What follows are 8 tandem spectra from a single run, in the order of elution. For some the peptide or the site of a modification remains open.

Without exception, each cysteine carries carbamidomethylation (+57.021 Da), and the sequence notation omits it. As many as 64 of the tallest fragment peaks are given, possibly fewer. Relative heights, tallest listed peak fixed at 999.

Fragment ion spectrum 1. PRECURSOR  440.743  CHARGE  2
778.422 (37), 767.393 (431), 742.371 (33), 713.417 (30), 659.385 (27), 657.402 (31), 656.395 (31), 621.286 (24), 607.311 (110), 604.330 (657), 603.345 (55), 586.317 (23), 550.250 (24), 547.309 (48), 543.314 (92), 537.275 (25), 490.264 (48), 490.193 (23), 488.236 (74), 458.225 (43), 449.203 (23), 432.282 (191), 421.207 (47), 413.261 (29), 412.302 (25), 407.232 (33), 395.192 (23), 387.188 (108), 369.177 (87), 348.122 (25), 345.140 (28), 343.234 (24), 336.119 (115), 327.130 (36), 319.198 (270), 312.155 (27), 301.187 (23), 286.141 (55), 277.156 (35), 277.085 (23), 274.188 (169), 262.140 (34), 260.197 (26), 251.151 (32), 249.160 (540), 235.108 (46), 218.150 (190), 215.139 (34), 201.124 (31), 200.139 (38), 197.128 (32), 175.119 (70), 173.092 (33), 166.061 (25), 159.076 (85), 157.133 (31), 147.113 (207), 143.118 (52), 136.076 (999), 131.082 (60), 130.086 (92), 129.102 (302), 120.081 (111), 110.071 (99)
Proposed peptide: LYGDITAK (0.99)
Explained peaks:
778.422 (37) "none", 767.393 (431) "y(7)+", 742.371 (33) "none", 713.417 (30) "none", 659.385 (27) "none", 657.402 (31) "none", 656.395 (31) "none", 621.286 (24) "none", 607.311 (110) "none", 604.330 (657) "y(6)+", 603.345 (55) "none", 586.317 (23) "y(6)-H2O+", 550.250 (24) "none", 547.309 (48) "y(5)+", 543.314 (92) "none", 537.275 (25) "none", 490.264 (48) "none", 490.193 (23) "none", 488.236 (74) "none", 458.225 (43) "none", 449.203 (23) "b(4)+", 432.282 (191) "y(4)+", 421.207 (47) "a(4)+", 413.261 (29) "none", 412.302 (25) "none", 407.232 (33) "none", 395.192 (23) "none", 387.188 (108) "int(GDIT)", 369.177 (87) "none", 348.122 (25) "none", 345.140 (28) "none", 343.234 (24) "none", 336.119 (115) "int(YGD)", 327.130 (36) "none", 319.198 (270) "y(3)+", 312.155 (27) "none", 301.187 (23) "y(3)-H2O+", 286.141 (55) "int(GDI)", 277.156 (35) "b(2)+", 277.085 (23) "none", 274.188 (169) "none", 262.140 (34) "none", 260.197 (26) "none", 251.151 (32) "none", 249.160 (540) "a(2)+", 235.108 (46) "none", 218.150 (190) "y(2)+", 215.139 (34) "int(IT)", 201.124 (31) "y(2)-NH3+", 200.139 (38) "y(2)-H2O+", 197.128 (32) "int(IT-H2O)", 175.119 (70) "none", 173.092 (33) "int(TA)", 166.061 (25) "none", 159.076 (85) "none", 157.133 (31) "none", 147.113 (207) "y(1)+", 143.118 (52) "none", 136.076 (999) "imm(Y)", 131.082 (60) "none", 130.086 (92) "y(1)-NH3+", 129.102 (302) "y(1)-H2O+", 120.081 (111) "none", 110.071 (99) "none"

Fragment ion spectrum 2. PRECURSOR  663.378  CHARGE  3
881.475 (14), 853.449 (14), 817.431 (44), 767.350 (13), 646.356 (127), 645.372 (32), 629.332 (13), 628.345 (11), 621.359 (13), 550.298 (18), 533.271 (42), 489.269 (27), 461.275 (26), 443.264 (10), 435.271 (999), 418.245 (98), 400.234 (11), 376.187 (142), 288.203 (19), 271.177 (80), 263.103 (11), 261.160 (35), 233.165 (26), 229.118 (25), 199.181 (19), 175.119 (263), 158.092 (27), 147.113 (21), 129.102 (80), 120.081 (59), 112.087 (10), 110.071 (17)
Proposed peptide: LIKPYLRPGCIMINTAK (0.60)
Explained peaks:
881.475 (14) "y(15)++", 853.449 (14) "none", 817.431 (44) "y(14)++", 767.350 (13) "none", 646.356 (127) "none", 645.372 (32) "none", 629.332 (13) "none", 628.345 (11) "none", 621.359 (13) "none", 550.298 (18) "none", 533.271 (42) "none", 489.269 (27) "none", 461.275 (26) "none", 443.264 (10) "none", 435.271 (999) "none", 418.245 (98) "none", 400.234 (11) "none", 376.187 (142) "none", 288.203 (19) "none", 271.177 (80) "none", 263.103 (11) "none", 261.160 (35) "none", 233.165 (26) "none", 229.118 (25) "none", 199.181 (19) "a(2)+", 175.119 (263) "none", 158.092 (27) "none", 147.113 (21) "y(1)+", 129.102 (80) "y(1)-H2O+", 120.081 (59) "none", 112.087 (10) "imm(R-NH3)", 110.071 (17) "none"

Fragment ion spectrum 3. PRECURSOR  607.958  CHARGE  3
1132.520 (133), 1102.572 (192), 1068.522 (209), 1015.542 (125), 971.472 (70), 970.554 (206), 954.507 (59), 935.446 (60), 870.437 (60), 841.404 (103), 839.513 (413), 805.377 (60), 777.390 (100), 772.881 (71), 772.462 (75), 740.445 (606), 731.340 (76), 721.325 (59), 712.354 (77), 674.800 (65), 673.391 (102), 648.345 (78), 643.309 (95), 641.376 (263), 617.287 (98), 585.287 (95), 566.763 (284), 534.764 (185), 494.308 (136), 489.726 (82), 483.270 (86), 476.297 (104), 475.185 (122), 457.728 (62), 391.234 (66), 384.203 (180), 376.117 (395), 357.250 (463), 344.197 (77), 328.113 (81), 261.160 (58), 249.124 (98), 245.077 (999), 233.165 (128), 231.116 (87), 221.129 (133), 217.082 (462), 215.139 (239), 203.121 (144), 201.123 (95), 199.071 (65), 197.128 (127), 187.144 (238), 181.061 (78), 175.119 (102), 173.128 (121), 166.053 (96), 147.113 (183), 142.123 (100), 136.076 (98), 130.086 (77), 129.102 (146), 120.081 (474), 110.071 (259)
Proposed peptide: HTPEGQAM(+15.99)LENFLYR (0.90)
Explained peaks:
1132.520 (133) "none", 1102.572 (192) "none", 1068.522 (209) "none", 1015.542 (125) "none", 971.472 (70) "none", 970.554 (206) "none", 954.507 (59) "y(7)+", 935.446 (60) "none", 870.437 (60) "none", 841.404 (103) "y(6)+", 839.513 (413) "none", 805.377 (60) "none", 777.390 (100) "none", 772.881 (71) "none", 772.462 (75) "none", 740.445 (606) "none", 731.340 (76) "none", 721.325 (59) "b(7)+", 712.354 (77) "none", 674.800 (65) "none", 673.391 (102) "none", 648.345 (78) "none", 643.309 (95) "none", 641.376 (263) "none", 617.287 (98) "none", 585.287 (95) "none", 566.763 (284) "none", 534.764 (185) "none", 494.308 (136) "none", 489.726 (82) "none", 483.270 (86) "none", 476.297 (104) "none", 475.185 (122) "none", 457.728 (62) "none", 391.234 (66) "none", 384.203 (180) "none", 376.117 (395) "none", 357.250 (463) "none", 344.197 (77) "none", 328.113 (81) "none", 261.160 (58) "none", 249.124 (98) "none", 245.077 (999) "none", 233.165 (128) "none", 231.116 (87) "none", 221.129 (133) "none", 217.082 (462) "none", 215.139 (239) "none", 203.121 (144) "none", 201.123 (95) "none", 199.071 (65) "none", 197.128 (127) "none", 187.144 (238) "none", 181.061 (78) "none", 175.119 (102) "y(1)+", 173.128 (121) "none", 166.053 (96) "none", 147.113 (183) "none", 142.123 (100) "none", 136.076 (98) "imm(Y)", 130.086 (77) "none", 129.102 (146) "none", 120.081 (474) "imm(F)", 110.071 (259) "imm(H)"

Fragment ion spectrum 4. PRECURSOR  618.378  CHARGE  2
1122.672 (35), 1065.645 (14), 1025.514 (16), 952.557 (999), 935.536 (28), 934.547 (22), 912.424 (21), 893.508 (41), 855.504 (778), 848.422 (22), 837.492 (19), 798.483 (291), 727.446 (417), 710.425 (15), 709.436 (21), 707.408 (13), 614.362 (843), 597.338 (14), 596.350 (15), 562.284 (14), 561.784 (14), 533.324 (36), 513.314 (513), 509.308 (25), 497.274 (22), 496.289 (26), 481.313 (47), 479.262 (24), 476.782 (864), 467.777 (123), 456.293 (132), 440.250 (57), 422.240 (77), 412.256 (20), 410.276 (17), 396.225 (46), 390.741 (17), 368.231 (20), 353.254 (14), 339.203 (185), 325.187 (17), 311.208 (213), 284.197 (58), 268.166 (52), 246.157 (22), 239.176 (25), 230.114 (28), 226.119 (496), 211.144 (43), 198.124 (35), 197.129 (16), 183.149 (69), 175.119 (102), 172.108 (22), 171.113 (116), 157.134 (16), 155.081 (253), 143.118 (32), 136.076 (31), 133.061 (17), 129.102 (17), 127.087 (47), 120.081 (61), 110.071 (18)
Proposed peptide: LGLPGALTGPIAR (0.99)
Explained peaks:
1122.672 (35) "y(12)+", 1065.645 (14) "y(11)+", 1025.514 (16) "none", 952.557 (999) "y(10)+", 935.536 (28) "y(10)-NH3+", 934.547 (22) "y(10)-H2O+", 912.424 (21) "none", 893.508 (41) "none", 855.504 (778) "y(9)+", 848.422 (22) "none", 837.492 (19) "y(9)-H2O+", 798.483 (291) "y(8)+", 727.446 (417) "y(7)+", 710.425 (15) "y(7)-NH3+", 709.436 (21) "y(7)-H2O+", 707.408 (13) "none", 614.362 (843) "y(6)+", 597.338 (14) "y(6)-NH3+", 596.350 (15) "y(6)-H2O+", 562.284 (14) "none", 561.784 (14) "none", 533.324 (36) "y(11)++", 513.314 (513) "y(5)+", 509.308 (25) "b(6)+", 497.274 (22) "int(PGALTG)", 496.289 (26) "y(5)-NH3+", 481.313 (47) "a(6)+", 479.262 (24) "none", 476.782 (864) "y(10)++", 467.777 (123) "y(10)-H2O++", 456.293 (132) "y(4)+", 440.250 (57) "int(PGALT)", 422.240 (77) "none", 412.256 (20) "none", 410.276 (17) "none", 396.225 (46) "none", 390.741 (17) "y(8)-H2O++", 368.231 (20) "none", 353.254 (14) "none", 339.203 (185) "int(LPGA)", 325.187 (17) "int(GLPG)", 311.208 (213) "none", 284.197 (58) "b(3)+", 268.166 (52) "int(GLP)", 246.157 (22) "y(2)+", 239.176 (25) "none", 230.114 (28) "none", 226.119 (496) "int(PGA)", 211.144 (43) "int(LP)", 198.124 (35) "none", 197.129 (16) "none", 183.149 (69) "int(LP-CO)", 175.119 (102) "y(1)+", 172.108 (22) "none", 171.113 (116) "b(2)+", 157.134 (16) "none", 155.081 (253) "int(PG)", 143.118 (32) "a(2)+", 136.076 (31) "none", 133.061 (17) "none", 129.102 (17) "none", 127.087 (47) "int(PG-CO)", 120.081 (61) "none", 110.071 (18) "none"

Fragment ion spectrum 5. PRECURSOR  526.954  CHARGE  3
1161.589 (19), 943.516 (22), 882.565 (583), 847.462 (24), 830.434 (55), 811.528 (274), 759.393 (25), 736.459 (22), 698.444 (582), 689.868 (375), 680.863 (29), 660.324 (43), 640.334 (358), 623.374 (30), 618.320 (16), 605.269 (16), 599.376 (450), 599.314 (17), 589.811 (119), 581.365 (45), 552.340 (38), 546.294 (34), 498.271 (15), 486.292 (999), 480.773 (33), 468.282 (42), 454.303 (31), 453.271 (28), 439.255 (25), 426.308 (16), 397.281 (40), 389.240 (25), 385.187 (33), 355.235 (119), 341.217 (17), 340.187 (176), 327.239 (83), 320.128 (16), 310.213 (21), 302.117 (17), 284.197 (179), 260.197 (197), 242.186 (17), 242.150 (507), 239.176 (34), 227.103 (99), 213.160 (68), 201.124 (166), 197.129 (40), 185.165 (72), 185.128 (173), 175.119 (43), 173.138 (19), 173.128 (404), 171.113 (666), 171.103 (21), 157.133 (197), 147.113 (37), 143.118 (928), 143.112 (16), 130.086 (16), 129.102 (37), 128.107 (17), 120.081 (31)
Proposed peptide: SLVTSMLAVTMNRR (0.99)
Explained peaks:
1161.589 (19) "y(10)-NH3+", 943.516 (22) "y(8)-NH3+", 882.565 (583) "none", 847.462 (24) "y(7)+", 830.434 (55) "y(7)-NH3+", 811.528 (274) "none", 759.393 (25) "y(6)-NH3+", 736.459 (22) "none", 698.444 (582) "none", 689.868 (375) "y(12)++", 680.863 (29) "y(12)-H2O++", 660.324 (43) "y(5)-NH3+", 640.334 (358) "y(11)++", 623.374 (30) "none", 618.320 (16) "none", 605.269 (16) "none", 599.376 (450) "none", 599.314 (17) "none", 589.811 (119) "y(10)++", 581.365 (45) "none", 552.340 (38) "none", 546.294 (34) "y(9)++", 498.271 (15) "none", 486.292 (999) "none", 480.773 (33) "y(8)++", 468.282 (42) "none", 454.303 (31) "none", 453.271 (28) "none", 439.255 (25) "none", 426.308 (16) "none", 397.281 (40) "none", 389.240 (25) "none", 385.187 (33) "none", 355.235 (119) "none", 341.217 (17) "none", 340.187 (176) "none", 327.239 (83) "none", 320.128 (16) "none", 310.213 (21) "none", 302.117 (17) "none", 284.197 (179) "none", 260.197 (197) "none", 242.186 (17) "none", 242.150 (507) "none", 239.176 (34) "none", 227.103 (99) "none", 213.160 (68) "none", 201.124 (166) "b(2)+", 197.129 (40) "none", 185.165 (72) "none", 185.128 (173) "none", 175.119 (43) "y(1)+", 173.138 (19) "none", 173.128 (404) "a(2)+", 171.113 (666) "none", 171.103 (21) "none", 157.133 (197) "none", 147.113 (37) "none", 143.118 (928) "none", 143.112 (16) "none", 130.086 (16) "none", 129.102 (37) "none", 128.107 (17) "none", 120.081 (31) "none"
Likely also present: AVALVLPELK, charge 2, m/z 526.84; its peaks: 147.11 -> y(1)+, 171.11 -> b(2)+, 242.15 -> b(3)+, 260.20 -> y(2)+, 355.24 -> b(4)+, 389.24 -> y(3)+, 454.30 -> b(5)+, 486.29 -> y(4)+, 599.38 -> y(5)+, 698.44 -> y(6)+, 811.53 -> y(7)+, 882.57 -> y(8)+

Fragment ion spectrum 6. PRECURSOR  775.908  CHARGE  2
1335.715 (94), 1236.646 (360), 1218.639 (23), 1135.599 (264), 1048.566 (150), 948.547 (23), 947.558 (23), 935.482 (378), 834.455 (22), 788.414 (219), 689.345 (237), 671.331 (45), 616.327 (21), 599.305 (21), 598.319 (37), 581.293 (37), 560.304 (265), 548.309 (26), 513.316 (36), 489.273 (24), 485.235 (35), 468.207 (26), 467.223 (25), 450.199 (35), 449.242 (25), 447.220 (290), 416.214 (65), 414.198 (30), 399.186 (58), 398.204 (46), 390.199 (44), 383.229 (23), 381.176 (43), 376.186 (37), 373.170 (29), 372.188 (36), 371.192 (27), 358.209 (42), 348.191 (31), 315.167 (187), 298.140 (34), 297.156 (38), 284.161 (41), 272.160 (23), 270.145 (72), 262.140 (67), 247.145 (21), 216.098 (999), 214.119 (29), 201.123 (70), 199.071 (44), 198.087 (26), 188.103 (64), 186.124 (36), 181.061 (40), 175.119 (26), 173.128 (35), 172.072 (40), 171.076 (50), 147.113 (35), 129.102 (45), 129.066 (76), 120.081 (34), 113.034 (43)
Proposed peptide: TNVTSLFVELGQDK (0.99)
Explained peaks:
1335.715 (94) "y(12)+", 1236.646 (360) "y(11)+", 1218.639 (23) "y(11)-H2O+", 1135.599 (264) "y(10)+", 1048.566 (150) "y(9)+", 948.547 (23) "none", 947.558 (23) "none", 935.482 (378) "y(8)+", 834.455 (22) "none", 788.414 (219) "y(7)+", 689.345 (237) "y(6)+", 671.331 (45) "y(6)-H2O+", 616.327 (21) "b(6)+", 599.305 (21) "b(6)-NH3+", 598.319 (37) "b(6)-H2O+", 581.293 (37) "none", 560.304 (265) "y(5)+", 548.309 (26) "none", 513.316 (36) "none", 489.273 (24) "int(LFVE)", 485.235 (35) "b(5)-H2O+", 468.207 (26) "none", 467.223 (25) "none", 450.199 (35) "none", 449.242 (25) "int(TSLF)", 447.220 (290) "y(4)+", 416.214 (65) "b(4)+", 414.198 (30) "int(LGQD)", 399.186 (58) "b(4)-NH3+", 398.204 (46) "b(4)-H2O+", 390.199 (44) "y(3)+", 383.229 (23) "none", 381.176 (43) "none", 376.186 (37) "int(FVE)", 373.170 (29) "y(3)-NH3+", 372.188 (36) "y(3)-H2O+", 371.192 (27) "none", 358.209 (42) "none", 348.191 (31) "int(SLF)", 315.167 (187) "b(3)+", 298.140 (34) "b(3)-NH3+", 297.156 (38) "b(3)-H2O+", 284.161 (41) "none", 272.160 (23) "none", 270.145 (72) "none", 262.140 (67) "y(2)+", 247.145 (21) "int(FV)", 216.098 (999) "b(2)+", 214.119 (29) "int(NV)", 201.123 (70) "int(VT)", 199.071 (44) "b(2)-NH3+", 198.087 (26) "b(2)-H2O+", 188.103 (64) "a(2)+", 186.124 (36) "int(NV-CO)", 181.061 (40) "none", 175.119 (26) "none", 173.128 (35) "int(VT-CO)", 172.072 (40) "none", 171.076 (50) "none", 147.113 (35) "y(1)+", 129.102 (45) "y(1)-H2O+", 129.066 (76) "none", 120.081 (34) "imm(F)", 113.034 (43) "none"

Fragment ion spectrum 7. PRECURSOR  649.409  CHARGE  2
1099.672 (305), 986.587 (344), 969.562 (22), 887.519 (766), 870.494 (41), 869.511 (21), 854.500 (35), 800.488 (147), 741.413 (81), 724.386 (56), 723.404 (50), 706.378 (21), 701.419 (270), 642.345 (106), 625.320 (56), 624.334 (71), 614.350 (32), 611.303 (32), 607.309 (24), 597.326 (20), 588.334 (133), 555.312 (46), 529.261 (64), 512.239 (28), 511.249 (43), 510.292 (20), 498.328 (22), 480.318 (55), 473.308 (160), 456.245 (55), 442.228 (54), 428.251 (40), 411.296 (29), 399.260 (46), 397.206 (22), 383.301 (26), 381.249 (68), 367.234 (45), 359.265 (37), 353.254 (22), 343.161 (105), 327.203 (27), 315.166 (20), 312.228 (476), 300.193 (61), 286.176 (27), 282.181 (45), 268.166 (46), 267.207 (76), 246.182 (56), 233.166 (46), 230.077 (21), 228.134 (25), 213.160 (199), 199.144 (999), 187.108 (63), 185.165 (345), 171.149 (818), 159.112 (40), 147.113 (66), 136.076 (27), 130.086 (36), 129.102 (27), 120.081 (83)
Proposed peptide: VVLVSVIDNLVK (0.99)
Explained peaks:
1099.672 (305) "y(10)+", 986.587 (344) "y(9)+", 969.562 (22) "y(9)-NH3+", 887.519 (766) "y(8)+", 870.494 (41) "y(8)-NH3+", 869.511 (21) "y(8)-H2O+", 854.500 (35) "none", 800.488 (147) "y(7)+", 741.413 (81) "none", 724.386 (56) "none", 723.404 (50) "none", 706.378 (21) "none", 701.419 (270) "y(6)+", 642.345 (106) "none", 625.320 (56) "none", 624.334 (71) "none", 614.350 (32) "none", 611.303 (32) "none", 607.309 (24) "none", 597.326 (20) "none", 588.334 (133) "y(5)+", 555.312 (46) "none", 529.261 (64) "none", 512.239 (28) "none", 511.249 (43) "none", 510.292 (20) "none", 498.328 (22) "b(5)+", 480.318 (55) "b(5)-H2O+", 473.308 (160) "y(4)+", 456.245 (55) "int(IDNL)", 442.228 (54) "int(VIDN)", 428.251 (40) "none", 411.296 (29) "b(4)+", 399.260 (46) "int(VLVS)", 397.206 (22) "none", 383.301 (26) "a(4)+", 381.249 (68) "none", 367.234 (45) "none", 359.265 (37) "y(3)+", 353.254 (22) "none", 343.161 (105) "int(IDN)", 327.203 (27) "int(NLV)", 315.166 (20) "none", 312.228 (476) "b(3)+", 300.193 (61) "int(LVS)", 286.176 (27) "int(VSV)", 282.181 (45) "int(LVS-H2O)", 268.166 (46) "int(VSV-H2O)", 267.207 (76) "none", 246.182 (56) "y(2)+", 233.166 (46) "none", 230.077 (21) "int(DN)", 228.134 (25) "int(NL)", 213.160 (199) "int(VL)", 199.144 (999) "b(2)+", 187.108 (63) "int(VS)", 185.165 (345) "int(VL-CO)", 171.149 (818) "a(2)+", 159.112 (40) "int(VS-CO)", 147.113 (66) "y(1)+", 136.076 (27) "none", 130.086 (36) "y(1)-NH3+", 129.102 (27) "y(1)-H2O+", 120.081 (83) "none"

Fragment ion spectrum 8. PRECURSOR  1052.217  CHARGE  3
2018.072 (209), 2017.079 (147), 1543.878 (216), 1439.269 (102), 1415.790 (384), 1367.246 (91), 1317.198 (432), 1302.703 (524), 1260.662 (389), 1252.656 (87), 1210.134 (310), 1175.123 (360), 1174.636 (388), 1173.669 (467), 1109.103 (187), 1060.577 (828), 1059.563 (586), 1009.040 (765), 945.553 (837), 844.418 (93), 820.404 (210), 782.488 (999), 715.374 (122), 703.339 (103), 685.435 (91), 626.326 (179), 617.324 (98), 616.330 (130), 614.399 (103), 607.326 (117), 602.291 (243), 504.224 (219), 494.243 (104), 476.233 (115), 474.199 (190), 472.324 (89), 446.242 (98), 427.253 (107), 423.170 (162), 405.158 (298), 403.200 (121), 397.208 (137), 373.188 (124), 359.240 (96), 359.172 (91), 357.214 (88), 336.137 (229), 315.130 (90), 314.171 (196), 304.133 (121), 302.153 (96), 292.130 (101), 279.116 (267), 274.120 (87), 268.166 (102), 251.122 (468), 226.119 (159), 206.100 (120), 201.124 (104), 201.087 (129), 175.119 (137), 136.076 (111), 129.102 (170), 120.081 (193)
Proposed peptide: MFGSVLTAMVTPFNDKLEIDYPAAAILAR (0.99)
Explained peaks:
2018.072 (209) "y(18)+ isotope", 2017.079 (147) "y(18)+", 1543.878 (216) "y(14)+", 1439.269 (102) "none", 1415.790 (384) "y(13)+", 1367.246 (91) "none", 1317.198 (432) "y(24)++", 1302.703 (524) "y(12)+", 1260.662 (389) "y(23)++", 1252.656 (87) "none", 1210.134 (310) "y(22)++", 1175.123 (360) "none", 1174.636 (388) "none", 1173.669 (467) "y(11)+", 1109.103 (187) "y(20)++", 1060.577 (828) "y(10)+", 1059.563 (586) "y(19)++", 1009.040 (765) "y(18)++", 945.553 (837) "y(9)+", 844.418 (93) "none", 820.404 (210) "none", 782.488 (999) "y(8)+", 715.374 (122) "int(PFNDKL)", 703.339 (103) "none", 685.435 (91) "y(7)+", 626.326 (179) "none", 617.324 (98) "none", 616.330 (130) "none", 614.399 (103) "y(6)+", 607.326 (117) "none", 602.291 (243) "int(PFNDK)", 504.224 (219) "b(5)-H2O+", 494.243 (104) "none", 476.233 (115) "none", 474.199 (190) "int(PFND)", 472.324 (89) "y(4)+", 446.242 (98) "none", 427.253 (107) "none", 423.170 (162) "b(4)+", 405.158 (298) "b(4)-H2O+", 403.200 (121) "int(TAMV)", 397.208 (137) "none", 373.188 (124) "none", 359.240 (96) "y(3)+", 359.172 (91) "int(PFN)", 357.214 (88) "int(DKL)", 336.137 (229) "b(3)+", 315.130 (90) "none", 314.171 (196) "none", 304.133 (121) "int(TAM)", 302.153 (96) "int(AMV)", 292.130 (101) "int(FGS)", 279.116 (267) "b(2)+", 274.120 (87) "int(FGS-H2O)", 268.166 (102) "none", 251.122 (468) "a(2)+", 226.119 (159) "none", 206.100 (120) "none", 201.124 (104) "int(VT)", 201.087 (129) "none", 175.119 (137) "y(1)+", 136.076 (111) "imm(Y)", 129.102 (170) "none", 120.081 (193) "imm(F)"

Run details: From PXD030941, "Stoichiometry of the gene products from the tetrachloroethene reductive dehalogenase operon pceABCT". This one is from Dehalobacter restrictus. Digestion enzyme: trypsin. The spectra come from Orbitrap Exploris 480, and fragmentation was by HCD.